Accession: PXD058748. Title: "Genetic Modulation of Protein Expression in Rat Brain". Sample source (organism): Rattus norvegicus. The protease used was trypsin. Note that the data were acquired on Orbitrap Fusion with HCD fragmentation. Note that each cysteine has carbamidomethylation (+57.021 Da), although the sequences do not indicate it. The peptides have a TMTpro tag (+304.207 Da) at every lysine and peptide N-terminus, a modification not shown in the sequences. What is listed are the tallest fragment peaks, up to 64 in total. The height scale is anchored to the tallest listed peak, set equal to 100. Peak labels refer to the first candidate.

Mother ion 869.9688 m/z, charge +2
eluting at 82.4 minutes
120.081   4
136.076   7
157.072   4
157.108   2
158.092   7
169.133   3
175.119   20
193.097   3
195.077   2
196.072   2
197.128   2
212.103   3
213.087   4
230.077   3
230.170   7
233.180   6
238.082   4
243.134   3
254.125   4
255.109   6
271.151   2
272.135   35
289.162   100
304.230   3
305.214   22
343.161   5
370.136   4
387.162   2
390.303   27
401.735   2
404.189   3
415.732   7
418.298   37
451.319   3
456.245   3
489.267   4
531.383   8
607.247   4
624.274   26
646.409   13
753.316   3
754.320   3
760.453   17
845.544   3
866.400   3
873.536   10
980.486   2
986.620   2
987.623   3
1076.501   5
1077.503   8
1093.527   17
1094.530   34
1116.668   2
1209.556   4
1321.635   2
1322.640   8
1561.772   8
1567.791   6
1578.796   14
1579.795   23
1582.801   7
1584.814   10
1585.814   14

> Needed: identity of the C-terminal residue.
That is arginine (R).

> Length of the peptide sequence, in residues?
12 residues in total.

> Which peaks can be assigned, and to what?
289.162 [y2], 418.298 [b1], 272.135 [y2-NH3], 390.303 [a1], 624.274 [y5], 305.214 [intact tag], 175.119 [y1], 1093.527 [y9], 760.453 [b4], 646.409 [b3], 873.536 [b5], 531.383 [b2], 158.092 [y1-NH3], 136.076 [Imm-Y], 1076.501 [y9-NH3], 343.161 [int LDN], 607.247 [y5-NH3], 230.077 [int DN], 456.245 [int LDNL], 866.400 [y7], 987.623 [b6 iso1], 404.189 [y3], 845.544 [a5], 753.316 [y6], 243.134 [int LE], 387.162 [y3-NH3], 986.620 [b6], 1321.635 [y11], 271.151 [y2-H2O], 157.108 [y1-H2O]

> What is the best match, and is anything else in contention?
ILDNLLEGYDNR
Certainty: secure